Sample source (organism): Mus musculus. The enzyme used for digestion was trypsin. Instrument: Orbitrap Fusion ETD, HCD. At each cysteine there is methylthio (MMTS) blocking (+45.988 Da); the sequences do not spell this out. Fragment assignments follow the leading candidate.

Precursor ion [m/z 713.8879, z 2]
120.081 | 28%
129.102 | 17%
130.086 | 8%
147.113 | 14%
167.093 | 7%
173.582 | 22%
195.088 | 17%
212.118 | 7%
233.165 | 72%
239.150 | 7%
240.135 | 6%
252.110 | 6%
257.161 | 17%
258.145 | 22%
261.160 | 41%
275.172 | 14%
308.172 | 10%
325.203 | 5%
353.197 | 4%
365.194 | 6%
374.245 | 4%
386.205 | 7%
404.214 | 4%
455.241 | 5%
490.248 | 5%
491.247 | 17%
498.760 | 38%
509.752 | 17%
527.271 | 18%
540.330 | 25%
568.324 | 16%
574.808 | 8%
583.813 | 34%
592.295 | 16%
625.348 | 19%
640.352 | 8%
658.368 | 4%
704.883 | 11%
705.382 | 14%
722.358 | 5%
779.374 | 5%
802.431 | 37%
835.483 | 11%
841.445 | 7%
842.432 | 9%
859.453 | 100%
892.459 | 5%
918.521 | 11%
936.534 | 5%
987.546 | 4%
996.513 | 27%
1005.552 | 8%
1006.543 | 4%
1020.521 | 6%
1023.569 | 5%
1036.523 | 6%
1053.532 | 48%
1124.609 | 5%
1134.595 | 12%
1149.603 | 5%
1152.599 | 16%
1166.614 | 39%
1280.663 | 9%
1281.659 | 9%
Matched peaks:
147.11 y1
275.17 y2
568.32 y4
1053.53 y8
527.27 y8^2+
1166.61 y9
583.81 y9^2+
640.35 y10^2+
261.16 b2
374.25 b3
859.45 b7
1152.60 b9
1280.66 b10
129.10 y1-H2O
130.09 y1-NH3
258.15 y2-NH3
1036.52 y8-NH3
1149.60 y9-NH3
574.81 y9-H2O^2+
841.45 b7-H2O
842.43 b7-NH3
1134.60 b9-H2O
233.17 a2
1124.61 a9
704.88 precursor-H2O^2+
705.38 precursor-NH3^2+
120.08 immonium F
1281.66 b10 iso1
Assignment: FILEEINRHQK
Confidence in the match: very likely
Other candidates: nothing close
Formula: C64H103N19O18
Calculated mass: 1425.7728 Da
Intensity explained: 60%
Backbone bonds with an ion: 6 of 10
Taxon: Mus musculus